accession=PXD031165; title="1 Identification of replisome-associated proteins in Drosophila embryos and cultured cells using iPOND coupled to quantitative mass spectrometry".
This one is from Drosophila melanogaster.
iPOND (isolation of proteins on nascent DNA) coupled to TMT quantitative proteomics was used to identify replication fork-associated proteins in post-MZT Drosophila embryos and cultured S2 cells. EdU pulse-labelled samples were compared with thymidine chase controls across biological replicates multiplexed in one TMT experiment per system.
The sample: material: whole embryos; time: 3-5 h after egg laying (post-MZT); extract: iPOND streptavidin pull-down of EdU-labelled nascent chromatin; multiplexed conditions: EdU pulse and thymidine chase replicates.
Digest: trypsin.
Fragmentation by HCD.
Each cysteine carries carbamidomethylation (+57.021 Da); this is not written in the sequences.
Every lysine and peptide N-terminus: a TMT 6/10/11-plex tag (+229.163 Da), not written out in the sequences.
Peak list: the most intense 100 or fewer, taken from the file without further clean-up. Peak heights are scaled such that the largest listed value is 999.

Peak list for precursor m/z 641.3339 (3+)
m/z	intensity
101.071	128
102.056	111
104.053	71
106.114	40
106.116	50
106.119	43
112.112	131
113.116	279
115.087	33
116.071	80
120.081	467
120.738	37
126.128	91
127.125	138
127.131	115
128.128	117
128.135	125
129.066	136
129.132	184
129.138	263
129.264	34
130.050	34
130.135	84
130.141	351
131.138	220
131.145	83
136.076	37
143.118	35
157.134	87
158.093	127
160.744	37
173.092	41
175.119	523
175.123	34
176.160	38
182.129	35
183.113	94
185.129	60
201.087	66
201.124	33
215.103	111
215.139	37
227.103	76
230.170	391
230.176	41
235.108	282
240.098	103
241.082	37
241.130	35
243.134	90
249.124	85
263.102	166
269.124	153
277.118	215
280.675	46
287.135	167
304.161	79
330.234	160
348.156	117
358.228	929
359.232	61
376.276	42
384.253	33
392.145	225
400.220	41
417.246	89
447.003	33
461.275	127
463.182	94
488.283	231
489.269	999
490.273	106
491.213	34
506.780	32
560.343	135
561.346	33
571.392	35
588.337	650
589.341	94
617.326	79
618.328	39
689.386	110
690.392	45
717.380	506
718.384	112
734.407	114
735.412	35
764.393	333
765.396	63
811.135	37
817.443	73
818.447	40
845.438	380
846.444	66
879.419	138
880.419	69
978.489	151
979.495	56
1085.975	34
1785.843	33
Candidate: QMVEQVVDFEAIER
Confidence: near certain, 99%
Formula: C81[13C]4H137N20[15N]O27S | Calculated monoisotopic mass: 1920.9818 Da | Matched intensity: 84% | Bonds covered: 13 of 13 | Stretches of unproven order: none
Fragment ions: [(101.071, "Imm-Q"), (102.056, "Imm-E"), (104.053, "Imm-M"), (120.081, "Imm-F"), (126.128, "reporter"), (127.125, "reporter"), (127.131, "reporter"), (128.128, "reporter"), (128.135, "reporter"), (129.132, "reporter"), (129.138, "reporter"), (130.135, "reporter"), (130.141, "reporter"), (131.138, "reporter"), (131.145, "reporter"), (157.134, "internal AI-CO"), (158.093, "y1-NH3"), (173.092, "internal EA-CO"), (175.119, "y1"), (185.129, "internal AI"), (201.087, "internal EA"), (215.103, "internal VD"), (215.139, "internal IE-CO"), (230.170, "whole tag"), (235.108, "internal DF-CO"), (243.134, "internal IE"), (249.124, "internal FE-CO"), (263.102, "internal DF"), (277.118, "internal FE"), (287.135, "y2-NH3"), (304.161, "y2"), (330.234, "a1"), (348.156, "internal FEA"), (358.228, "b1"), (359.232, "b1 iso1"), (392.145, "internal DFE"), (400.220, "y3-NH3"), (417.246, "y3"), (461.275, "a2"), (463.182, "internal DFEA"), (488.283, "y4"), (489.269, "b2"), (490.273, "b2 iso1"), (491.213, "internal VDFE"), (560.343, "a3"), (561.346, "a3 iso1"), (588.337, "b3"), (589.341, "b3 iso1"), (617.326, "y5"), (618.328, "y5 iso1"), (689.386, "a4"), (690.392, "a4 iso1"), (717.380, "b4"), (718.384, "b4 iso1"), (764.393, "y6"), (765.396, "y6 iso1"), (817.443, "a5"), (818.447, "a5 iso1"), (845.438, "b5"), (846.444, "b5 iso1"), (879.419, "y7"), (880.419, "y7 iso1"), (978.489, "y8"), (979.495, "y8 iso1")]